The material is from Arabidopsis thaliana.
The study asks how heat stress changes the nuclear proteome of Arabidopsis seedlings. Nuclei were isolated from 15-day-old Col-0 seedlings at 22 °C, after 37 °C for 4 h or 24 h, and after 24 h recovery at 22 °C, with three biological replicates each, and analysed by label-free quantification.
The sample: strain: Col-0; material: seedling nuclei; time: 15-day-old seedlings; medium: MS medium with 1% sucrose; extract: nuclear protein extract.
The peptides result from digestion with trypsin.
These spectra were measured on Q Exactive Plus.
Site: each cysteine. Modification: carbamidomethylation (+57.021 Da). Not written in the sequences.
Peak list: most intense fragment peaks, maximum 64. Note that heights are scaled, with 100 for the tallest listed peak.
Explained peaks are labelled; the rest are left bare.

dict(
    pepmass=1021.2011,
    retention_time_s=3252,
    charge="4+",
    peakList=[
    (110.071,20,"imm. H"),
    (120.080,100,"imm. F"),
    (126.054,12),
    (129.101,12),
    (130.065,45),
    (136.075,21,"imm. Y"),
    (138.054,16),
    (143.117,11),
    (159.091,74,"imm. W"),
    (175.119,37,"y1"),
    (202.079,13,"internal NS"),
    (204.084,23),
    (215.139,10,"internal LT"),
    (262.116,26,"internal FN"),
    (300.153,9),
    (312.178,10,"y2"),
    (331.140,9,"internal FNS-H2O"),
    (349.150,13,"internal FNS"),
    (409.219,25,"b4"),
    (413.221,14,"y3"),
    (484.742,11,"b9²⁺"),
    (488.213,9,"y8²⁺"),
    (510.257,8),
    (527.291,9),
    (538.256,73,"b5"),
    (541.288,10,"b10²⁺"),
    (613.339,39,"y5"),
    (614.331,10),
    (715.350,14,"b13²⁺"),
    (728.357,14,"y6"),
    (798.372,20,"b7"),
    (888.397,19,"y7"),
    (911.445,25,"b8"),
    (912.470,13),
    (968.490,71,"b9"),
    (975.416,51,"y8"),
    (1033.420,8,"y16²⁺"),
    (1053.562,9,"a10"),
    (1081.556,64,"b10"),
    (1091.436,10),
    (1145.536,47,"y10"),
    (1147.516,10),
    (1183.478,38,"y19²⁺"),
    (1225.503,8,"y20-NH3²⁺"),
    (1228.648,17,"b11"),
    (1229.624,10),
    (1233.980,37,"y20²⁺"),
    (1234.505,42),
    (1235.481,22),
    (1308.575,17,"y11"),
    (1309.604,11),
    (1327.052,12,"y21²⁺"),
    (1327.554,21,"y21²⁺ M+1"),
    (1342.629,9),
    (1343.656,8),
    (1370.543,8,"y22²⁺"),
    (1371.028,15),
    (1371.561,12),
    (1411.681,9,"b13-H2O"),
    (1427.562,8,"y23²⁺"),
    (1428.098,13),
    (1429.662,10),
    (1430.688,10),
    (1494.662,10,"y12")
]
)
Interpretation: SALHEPYLGIFNSWTGQDCCHNWYGISCDSLTHR, probability 99%
Modifications: only the fixed ones; Monoisotopic mass: 4080.7730 Da; Precursor error: +0.6 ppm; Share of listed intensity explained: 75%; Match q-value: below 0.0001; Precursor neutral mass: 4080.775 Da; Order taken from the database: S1-H4, P6-Y7, G16-D18, C19-N22, G25-I26, S30-L31